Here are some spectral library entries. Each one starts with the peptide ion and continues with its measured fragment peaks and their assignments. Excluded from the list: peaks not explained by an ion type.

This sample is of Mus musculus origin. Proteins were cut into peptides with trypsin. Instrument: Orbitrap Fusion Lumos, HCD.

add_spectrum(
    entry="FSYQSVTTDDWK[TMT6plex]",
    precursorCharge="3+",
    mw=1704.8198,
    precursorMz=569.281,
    msms=[(994.504,3,"y_6+"),(976.493,2,"y_6-H2O+"),(893.457,7,"y_5+"),(875.446,3,"y_5-H2O+"),(792.409,14,"y_4+"),(774.399,3,"y_4-H2O+"),(677.382,19,"y_3+"),(659.371,3,"y_3-H2O+"),(613.262,3,"b_5+"),(595.251,3,"b_5-H2O+"),(562.355,45,"y_2+"),(545.329,2,"y_2-NH3+"),(526.231,2,"b_4+"),(433.157,2,"int(TTDD)"),(379.162,6,"int(SYQ)"),(376.276,100,"y_1+"),(361.151,6,"int(SYQ-H2O)"),(332.109,3,"int(TDD)"),(292.130,9,"int(YQ)"),(273.168,10,"y_2-NH3++"),(251.103,3,"int(SY)"),(235.108,7,"b_2+"),(230.170,19,"tag ion"),(223.108,7,"int(SY-CO)"),(217.097,2,"b_2-H2O+"),(217.082,3,"int(TD)"),(216.098,3,"int(QS)"),(207.113,7,"a_2+"),(203.103,2,"int(TT)"),(198.087,4,"int(QS-H2O)"),(189.087,2,"int(TD-CO)"),(187.108,3,"int(SV)"),(185.092,5,"int(TT-H2O)"),(175.108,4,"int(TT-CO)"),(159.113,5,"int(SV-CO)"),(159.092,28,"imm(W)"),(136.076,24,"imm(Y)"),(120.081,45,"imm(F)")]
)
Match confidence: 99%

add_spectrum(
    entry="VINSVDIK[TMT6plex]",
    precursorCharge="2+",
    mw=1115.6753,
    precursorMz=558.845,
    msms=[(1017.613,1,"y_7+"),(904.530,35,"y_6+"),(887.503,11,"y_6-NH3+"),(886.519,4,"y_6-H2O+"),(790.487,29,"y_5+"),(772.477,3,"y_5-H2O+"),(703.455,31,"y_4+"),(685.444,1,"y_4-H2O+"),(604.387,100,"y_3+"),(587.361,1,"y_3-NH3+"),(586.377,4,"y_3-H2O+"),(489.360,78,"y_2+"),(416.178,5,"int(NSVD)"),(414.235,3,"b_4+"),(397.208,1,"b_4-NH3+"),(396.224,8,"b_4-H2O+"),(386.240,1,"a_4+"),(376.276,61,"y_1+"),(359.250,1,"y_1-NH3+"),(327.203,7,"b_3+"),(315.167,2,"int(INS)"),(302.135,3,"int(SVD)"),(301.151,6,"int(NSV)"),(297.156,5,"int(INS-H2O)"),(284.124,4,"int(SVD-H2O)"),(283.140,8,"int(NSV-H2O)"),(230.170,16,"tag ion"),(228.134,6,"int(IN)"),(213.160,24,"b_2+"),(202.082,13,"int(NS)"),(187.108,2,"int(SV)"),(185.165,59,"a_2+"),(184.072,5,"int(NS-H2O)"),(174.087,7,"int(NS-CO)"),(169.097,1,"int(SV-H2O)"),(159.113,4,"int(SV-CO)")]
)
Match confidence: 99%

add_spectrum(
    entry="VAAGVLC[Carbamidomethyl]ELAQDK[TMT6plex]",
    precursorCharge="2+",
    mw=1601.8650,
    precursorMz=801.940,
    msms=[(1361.726,5,"y_10+"),(1304.707,4,"y_9+"),(1205.638,56,"y_8+"),(1188.611,3,"y_8-NH3+"),(1092.555,73,"y_7+"),(1075.529,9,"y_7-NH3+"),(1074.543,4,"y_7-H2O+"),(932.524,40,"y_6+"),(914.513,11,"y_6-H2O+"),(690.398,100,"y_4+"),(673.372,6,"y_4-NH3+"),(619.361,59,"y_3+"),(602.335,17,"y_3-NH3+"),(601.352,5,"y_3-H2O+"),(511.324,4,"b_6+"),(491.303,46,"y_2+"),(483.329,3,"a_6+"),(474.201,5,"int(C[Carbamidomethyl]ELA)"),(403.165,24,"int(LC[Carbamidomethyl]E)"),(398.240,11,"b_5+"),(376.276,95,"y_1+"),(370.245,20,"a_5+"),(341.218,8,"int(AGVL)"),(313.187,5,"int(LAQ)"),(299.171,53,"b_4+"),(290.081,14,"int(C[Carbamidomethyl]E)"),(274.122,10,"int(LC[Carbamidomethyl])"),(271.176,32,"a_4+"),(270.181,4,"int(GVL)"),(262.086,3,"int(C[Carbamidomethyl]E-CO)"),(246.127,3,"int(LC[Carbamidomethyl]-CO)"),(242.150,7,"b_3+"),(230.170,47,"tag ion"),(228.134,23,"int(AGV)"),(200.103,11,"int(AQ)"),(171.113,20,"b_2+"),(143.118,12,"a_2+"),(133.043,5,"imm(C(cam))")]
)
Match confidence: 99%

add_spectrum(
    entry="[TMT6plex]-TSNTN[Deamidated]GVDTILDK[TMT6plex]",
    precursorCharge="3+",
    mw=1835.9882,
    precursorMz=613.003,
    msms=[(1120.531,16,"b_9+"),(1102.520,31,"b_9-H2O+"),(1092.536,4,"a_9+"),(1019.483,30,"b_8+"),(1001.472,3,"b_8-H2O+"),(933.545,8,"y_6+"),(904.457,21,"b_7+"),(876.462,12,"a_7+"),(818.518,7,"y_5+"),(805.388,70,"b_6+"),(788.363,6,"b_6-NH3+"),(787.379,6,"b_6-H2O+"),(777.394,8,"a_6+"),(748.367,33,"b_5+"),(717.471,12,"y_4+"),(633.340,25,"b_4+"),(615.330,4,"b_4-H2O+"),(605.346,9,"a_4+"),(604.387,100,"y_3+"),(532.293,21,"b_3+"),(504.298,3,"a_3+"),(491.303,58,"y_2+"),(418.250,6,"b_2+"),(387.151,3,"int(N[Deamidated]GVD)"),(376.276,52,"y_1+"),(331.218,4,"b_1+"),(230.170,16,"tag ion"),(217.082,9,"int(TN[Deamidated])"),(199.071,4,"int(TN[Deamidated]-H2O)")]
)
Match confidence: 99%

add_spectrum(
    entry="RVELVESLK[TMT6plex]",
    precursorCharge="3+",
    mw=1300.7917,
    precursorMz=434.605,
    msms=[(813.446,4,"b_7+"),(795.436,7,"b_7-H2O+"),(785.452,6,"a_7+"),(726.414,13,"b_6+"),(705.435,11,"y_4+"),(698.419,13,"a_6+"),(687.424,9,"y_4-H2O+"),(597.372,24,"b_5+"),(576.392,28,"y_3+"),(569.377,31,"a_5+"),(498.304,60,"b_4+"),(489.360,21,"y_2+"),(481.278,7,"b_4-NH3+"),(480.293,1,"b_4-H2O+"),(470.309,30,"a_4+"),(385.219,67,"b_3+"),(376.276,100,"y_1+"),(368.193,9,"b_3-NH3+"),(359.249,2,"y_1-NH3+"),(357.224,11,"a_3+"),(256.177,4,"b_2+"),(245.183,2,"y_2++"),(239.150,3,"b_2-NH3+"),(230.170,18,"tag ion"),(229.118,2,"int(VE)"),(201.124,2,"int(SL)"),(173.128,11,"int(SL-CO)"),(120.081,3,"b_2-NH3++")]
)
Match confidence: 99%

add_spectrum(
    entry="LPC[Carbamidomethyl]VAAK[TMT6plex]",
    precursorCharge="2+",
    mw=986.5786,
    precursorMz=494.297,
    msms=[(874.501,3,"y_6+"),(777.449,44,"y_5+"),(760.422,3,"y_5-NH3+"),(617.419,57,"y_4+"),(518.350,100,"y_3+"),(500.340,1,"y_3-H2O+"),(470.244,2,"b_4+"),(447.313,42,"y_2+"),(442.249,2,"a_4+"),(437.755,6,"y_6++"),(428.197,4,"int(PC[Carbamidomethyl]VA)"),(389.229,2,"y_5++"),(376.276,29,"y_1+"),(371.175,13,"b_3+"),(357.160,11,"int(PC[Carbamidomethyl]V)"),(353.165,3,"b_3-H2O+"),(343.180,1,"a_3+"),(331.144,4,"int(C[Carbamidomethyl]VA)"),(260.106,7,"int(C[Carbamidomethyl]V)"),(258.091,38,"int(PC[Carbamidomethyl])"),(232.111,19,"int(C[Carbamidomethyl]V-CO)"),(230.170,11,"tag ion"),(230.096,19,"int(PC[Carbamidomethyl]-CO)"),(211.144,6,"b_2+"),(183.149,9,"a_2+"),(133.043,8,"imm(C(cam))")]
)
Match confidence: 99%